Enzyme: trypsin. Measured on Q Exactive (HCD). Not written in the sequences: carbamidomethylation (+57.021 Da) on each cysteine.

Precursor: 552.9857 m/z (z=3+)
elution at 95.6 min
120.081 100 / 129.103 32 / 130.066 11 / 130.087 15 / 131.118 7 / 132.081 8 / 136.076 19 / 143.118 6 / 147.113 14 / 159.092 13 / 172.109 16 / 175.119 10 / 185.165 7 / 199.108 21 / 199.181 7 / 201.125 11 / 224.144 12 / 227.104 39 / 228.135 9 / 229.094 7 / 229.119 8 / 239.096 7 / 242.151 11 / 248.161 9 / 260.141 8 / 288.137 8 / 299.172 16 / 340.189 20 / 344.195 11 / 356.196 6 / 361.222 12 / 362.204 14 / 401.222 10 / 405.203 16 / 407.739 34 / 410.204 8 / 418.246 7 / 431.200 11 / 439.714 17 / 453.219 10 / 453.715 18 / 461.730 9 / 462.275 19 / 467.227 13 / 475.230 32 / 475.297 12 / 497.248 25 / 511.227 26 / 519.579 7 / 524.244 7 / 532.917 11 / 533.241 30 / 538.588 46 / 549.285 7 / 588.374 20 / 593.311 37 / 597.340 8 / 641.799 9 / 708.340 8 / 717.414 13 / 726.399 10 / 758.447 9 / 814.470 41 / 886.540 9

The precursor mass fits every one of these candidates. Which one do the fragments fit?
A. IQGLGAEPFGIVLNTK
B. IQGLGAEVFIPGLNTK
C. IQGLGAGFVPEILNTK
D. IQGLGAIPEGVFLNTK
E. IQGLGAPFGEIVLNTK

C = IQGLGAGFVPEILNTK. Matching the b and y ions to the spectrum gives 5 for A, 5 for B, 10 for C, 6 for D and 5 for E.

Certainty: secure
Peak annotations:
120.081 Imm-F
814.470 y7
407.739 y7 2+
129.103 y1-H2O
340.189 internal PEI
588.374 y5
299.172 b3
130.087 y1-NH3
362.204 y3
147.113 y1
717.414 y6
344.195 y3-H2O
242.151 b2
726.399 b8-H2O
401.222 internal GFVP
248.161 y2
228.135 internal GLG
597.340 b7
356.196 internal QGLG